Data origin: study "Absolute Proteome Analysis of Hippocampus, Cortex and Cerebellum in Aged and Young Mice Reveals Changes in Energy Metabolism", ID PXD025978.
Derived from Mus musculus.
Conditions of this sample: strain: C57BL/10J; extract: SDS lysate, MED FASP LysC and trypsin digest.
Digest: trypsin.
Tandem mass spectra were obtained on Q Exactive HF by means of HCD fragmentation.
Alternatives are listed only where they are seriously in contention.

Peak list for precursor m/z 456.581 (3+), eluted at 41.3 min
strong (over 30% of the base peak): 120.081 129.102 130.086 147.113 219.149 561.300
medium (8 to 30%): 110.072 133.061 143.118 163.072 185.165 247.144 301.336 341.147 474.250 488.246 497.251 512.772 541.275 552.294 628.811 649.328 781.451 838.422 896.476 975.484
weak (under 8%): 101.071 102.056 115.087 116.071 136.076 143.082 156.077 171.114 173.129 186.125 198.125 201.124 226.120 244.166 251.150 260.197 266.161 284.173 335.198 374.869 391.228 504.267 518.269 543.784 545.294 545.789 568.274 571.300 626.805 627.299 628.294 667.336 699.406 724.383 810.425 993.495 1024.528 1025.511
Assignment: FVPQDMRPLHK
Posterior probability: 0.99
Close rivals: none close
Modifications: none | Share of listed intensity explained: 58% | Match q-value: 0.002 | Measured neutral mass: 1366.721 Da
Peak labels: {"147.11": "y1", "284.17": "y2", "781.45": "y6", "391.23": "y6^2", "896.48": "y7", "1024.53": "y8", "512.77": "y8^2", "561.30": "y9^2", "247.14": "b2", "129.10": "y1-H2O", "130.09": "y1-NH3", "266.16": "y2-H2O", "552.29": "y9-H2O^2", "219.15": "a2", "198.13": "internal PQ-CO", "226.12": "internal PQ", "251.15": "internal LH", "341.15": "internal PQD", "101.07": "imm(Q)", "110.07": "imm(H)", "120.08": "imm(F)"}